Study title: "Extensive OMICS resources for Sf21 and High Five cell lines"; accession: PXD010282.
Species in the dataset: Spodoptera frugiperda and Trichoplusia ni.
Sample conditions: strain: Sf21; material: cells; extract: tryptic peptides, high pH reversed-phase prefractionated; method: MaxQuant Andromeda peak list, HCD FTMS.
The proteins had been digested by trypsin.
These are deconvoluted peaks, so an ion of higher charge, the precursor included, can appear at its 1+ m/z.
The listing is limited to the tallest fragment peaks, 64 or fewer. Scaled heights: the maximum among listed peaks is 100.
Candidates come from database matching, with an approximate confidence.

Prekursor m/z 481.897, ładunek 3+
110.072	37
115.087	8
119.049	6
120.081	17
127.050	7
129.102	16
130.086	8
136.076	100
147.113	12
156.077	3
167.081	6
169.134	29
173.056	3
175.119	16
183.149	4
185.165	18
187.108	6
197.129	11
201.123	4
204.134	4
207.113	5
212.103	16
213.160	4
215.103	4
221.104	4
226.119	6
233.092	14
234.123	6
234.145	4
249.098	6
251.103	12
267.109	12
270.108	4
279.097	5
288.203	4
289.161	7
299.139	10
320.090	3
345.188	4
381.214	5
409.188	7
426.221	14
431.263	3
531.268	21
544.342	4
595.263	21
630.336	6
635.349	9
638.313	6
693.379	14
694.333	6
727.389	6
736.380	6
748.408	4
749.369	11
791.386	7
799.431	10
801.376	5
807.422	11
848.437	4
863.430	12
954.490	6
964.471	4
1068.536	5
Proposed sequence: YDPNFNGPIHNR
P(correct): 0.99
PTMs: none; Elemental formula: C64H90N20O19; Calculated mass: 1442.6691 Da; Backbone bonds with an ion: 8 of 11; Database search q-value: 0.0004
Peak annotations: 136.08 -> Imm-Y; 110.07 -> Imm-H; 120.08 -> Imm-F; 175.12 -> y1; 426.22 -> y3; 693.38 -> y6; 251.10 -> a2; 807.42 -> y7; 289.16 -> y2; 954.49 -> y8; 1068.54 -> y9; 279.10 -> b2